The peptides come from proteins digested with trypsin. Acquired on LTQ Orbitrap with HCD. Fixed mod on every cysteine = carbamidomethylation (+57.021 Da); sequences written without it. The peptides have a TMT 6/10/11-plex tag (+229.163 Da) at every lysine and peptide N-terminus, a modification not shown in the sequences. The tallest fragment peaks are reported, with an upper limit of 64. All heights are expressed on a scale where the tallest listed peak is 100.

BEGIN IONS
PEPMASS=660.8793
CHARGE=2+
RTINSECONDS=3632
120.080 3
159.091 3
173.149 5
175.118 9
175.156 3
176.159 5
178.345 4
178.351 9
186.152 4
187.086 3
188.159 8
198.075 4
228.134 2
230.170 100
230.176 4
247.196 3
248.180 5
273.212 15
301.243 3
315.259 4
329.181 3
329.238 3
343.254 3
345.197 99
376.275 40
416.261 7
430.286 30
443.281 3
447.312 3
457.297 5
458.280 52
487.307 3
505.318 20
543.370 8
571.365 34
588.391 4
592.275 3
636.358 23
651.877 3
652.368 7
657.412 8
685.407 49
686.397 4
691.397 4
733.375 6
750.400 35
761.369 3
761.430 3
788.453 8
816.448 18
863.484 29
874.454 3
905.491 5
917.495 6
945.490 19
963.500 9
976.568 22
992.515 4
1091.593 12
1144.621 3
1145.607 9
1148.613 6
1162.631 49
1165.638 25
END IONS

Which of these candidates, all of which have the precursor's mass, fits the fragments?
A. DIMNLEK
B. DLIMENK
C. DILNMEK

C
b and y ions matched in the spectrum: 8 for A, 8 for B and 12 for C.

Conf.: almost certain, 99%
Labelled peaks: 228.134 is int(LN); 230.170 is cleaved tag; 345.197 is b1+; 376.275 is y1+; 430.286 is a2+; 458.280 is b2+; 487.307 is y2-H2O+; 505.318 is y2+; 543.370 is a3+; 571.365 is b3+; 636.358 is y3+; 651.877 is precursor-H2O++; 652.368 is precursor-NH3++; 657.412 is a4+; 685.407 is b4+; 733.375 is y4-NH3+; 750.400 is y4+; 788.453 is a5+; 816.448 is b5+; 863.484 is y5+; 917.495 is a6+; 945.490 is b6+; 976.568 is y6+